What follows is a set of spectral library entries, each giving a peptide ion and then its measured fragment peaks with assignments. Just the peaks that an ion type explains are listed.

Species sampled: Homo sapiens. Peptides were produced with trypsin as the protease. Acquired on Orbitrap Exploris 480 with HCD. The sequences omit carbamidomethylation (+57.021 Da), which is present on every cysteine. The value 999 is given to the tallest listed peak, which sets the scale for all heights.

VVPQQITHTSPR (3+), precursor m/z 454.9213
171.1490 999 [a2], 175.1190 114 [y1], 198.1234 125 [int. PQ-CO], 199.1439 244 [b2],
226.1181 468 [int. PQ], 239.1140 76 [int. TH], 257.1251 43 [int. QQ], 272.1719 92 [y2],
299.1567 72 [y5 2+], 349.6777 36 [y6 2+], 354.1771 294 [int. PQQ], 359.2033 127 [y3],
388.8749 453 [y10 3+], 460.2509 296 [y4], 461.7413 105 [y8-NH3 2+], 467.2616 61 [int. PQQI],
470.2502 85 [y8 2+], 525.2742 263 [y9-H2O 2+], 525.7725 344 [y9-NH3 2+], 534.2849 100 [y9 2+],
573.8039 55 [y10-H2O 2+], 574.2996 98 [y10-NH3 2+], 582.8098 420 [y10 2+], 597.3114 234 [y5],
698.3556 401 [y6], 811.4409 237 [y7], 939.4994 338 [y8], 1067.5603 77 [y9]
Assignment confidence: 0.99

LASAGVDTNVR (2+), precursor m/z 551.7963
157.1324 678 [a2], 175.1181 452 [y1], 185.1273 444 [b2], 272.1610 216 [b3],
489.2746 452 [y4], 604.3006 686 [y5], 703.3687 203 [y6], 760.3928 999 [y7],
831.4254 463 [y8], 918.4489 887 [y9], 989.4997 302 [y10]
Assignment confidence: 0.99

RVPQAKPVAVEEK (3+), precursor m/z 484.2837
120.0802 53 [b2-NH3 2+], 129.1020 999 [y1-H2O], 130.0860 89 [y1-NH3], 147.1123 140 [y1],
228.1817 42 [a2], 241.1443 38 [b4 2+], 256.1764 90 [b2], 258.1440 127 [y2-H2O],
268.1653 112 [int. PVA], 276.1541 90 [y2], 367.2319 60 [int. PVAV], 386.2146 183 [y7 2+],
387.1836 100 [y3-H2O], 389.2384 35 [b7 2+], 405.1968 62 [y3], 453.2935 70 [a4],
474.2896 45 [b9 2+], 481.2864 219 [b4], 496.2745 65 [int. PVAVE], 504.2639 49 [y4],
523.8223 30 [b10 2+], 524.3293 344 [a5], 535.2968 63 [b5-NH3], 552.3239 393 [b5],
575.3015 175 [y5], 625.3156 40 [int. PVAVEE], 663.3915 28 [b6-NH3], 674.3711 74 [y6],
680.4193 260 [b6], 771.4221 506 [y7]
Assignment confidence: 0.99

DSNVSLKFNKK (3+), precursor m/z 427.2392
120.0809 128 [immonium F], 129.1022 999 [y1-H2O], 130.0864 185 [y1-NH3], 147.1128 281 [y1],
169.0968 73 [int. VS-H2O], 173.1283 194 [int. SL-CO], 175.0714 539 [a2], 185.0556 72 [b2-H2O],
186.1239 341 [int. NV-CO], 187.1072 38 [int. VS], 201.1235 64 [int. SL], 202.0820 186 [int. SN],
203.0658 165 [b2], 214.1188 105 [int. NV], 242.1867 45 [int. LK], 243.1453 46 [int. NK],
275.2083 64 [y2], 299.0982 56 [b3-H2O], 332.7118 73 [y5 2+], 389.2530 169 [y3],
390.2125 45 [int. KFN], 423.7689 34 [y7-H2O 2+], 424.2610 49 [y7-NH3 2+], 432.7684 296 [y7 2+],
473.2952 34 [y8-H2O 2+], 476.2883 37 [int. SLKF], 482.3007 143 [y8 2+], 519.2980 43 [y4-NH3],
530.8091 96 [y9-NH3 2+], 536.3198 223 [y4], 539.3251 84 [y9 2+], 574.3212 76 [y10-NH3 2+],
582.8370 63 [y10 2+], 664.4139 215 [y5], 777.4997 91 [y6], 864.5296 303 [y7]
Assignment confidence: 0.99

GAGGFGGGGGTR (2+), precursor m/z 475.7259
120.0805 400 [immonium F], 129.0654 208 [b2], 186.0863 74 [b3], 243.1074 132 [b4],
262.1155 82 [int. GGF], 430.1972 62 [y5-NH3], 447.2235 112 [y5], 466.7143 78 [precursor-H2O 2+],
504.2513 216 [y6], 561.2694 999 [y7], 708.3381 165 [y8], 765.3531 104 [y9],
822.3822 191 [y10]
Assignment confidence: 0.99